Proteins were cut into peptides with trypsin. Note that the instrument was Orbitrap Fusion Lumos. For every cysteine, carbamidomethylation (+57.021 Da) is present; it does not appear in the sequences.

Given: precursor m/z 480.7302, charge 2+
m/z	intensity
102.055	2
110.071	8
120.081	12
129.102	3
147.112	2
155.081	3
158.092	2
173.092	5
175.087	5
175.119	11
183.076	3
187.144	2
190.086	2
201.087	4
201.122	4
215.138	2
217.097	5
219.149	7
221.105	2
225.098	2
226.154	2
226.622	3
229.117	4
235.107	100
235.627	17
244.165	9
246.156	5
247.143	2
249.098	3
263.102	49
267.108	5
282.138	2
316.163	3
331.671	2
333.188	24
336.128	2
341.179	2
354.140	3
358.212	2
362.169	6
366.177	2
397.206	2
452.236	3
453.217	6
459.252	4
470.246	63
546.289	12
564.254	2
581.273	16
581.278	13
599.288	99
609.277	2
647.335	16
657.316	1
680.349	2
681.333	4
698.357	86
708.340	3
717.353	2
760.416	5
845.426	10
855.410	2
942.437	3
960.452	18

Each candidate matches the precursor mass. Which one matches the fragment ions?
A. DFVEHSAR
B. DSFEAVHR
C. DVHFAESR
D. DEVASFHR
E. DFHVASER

Choice A, DFVEHSAR.

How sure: 99%
Annotation: 235.107 a2, 599.288 y5, 698.357 y6, 470.246 y4, 263.102 b2, 333.188 y3, 960.452 precursor, 235.627 y4^2, 581.278 y5-H2O, 120.081 immonium F, 175.119 y1, 845.426 y7, 110.071 immonium H, 219.149 int. FV-CO, 453.217 y4-NH3, 362.169 b3, 267.108 int. EH, 246.156 y2, 229.117 int. VE, 201.122 int. VE-CO, 681.333 y6-NH3, 316.163 y3-NH3, 249.098 int. EH-H2O, 226.622 y4-H2O^2, 452.236 y4-H2O, 354.140 int. EHS, 366.177 int. VEH, 225.098 int. HS, 247.143 int. FV, 336.128 int. EHS-H2O, 680.349 y6-H2O, 158.092 y1-NH3, 102.055 immonium E
Likely interfering peptide: EALTSTNPK (2+, m/z 480.75): 147.112 y1, 201.087 b2, 244.165 y2, 459.252 y4, 546.289 y5, 647.335 y6, 760.416 y7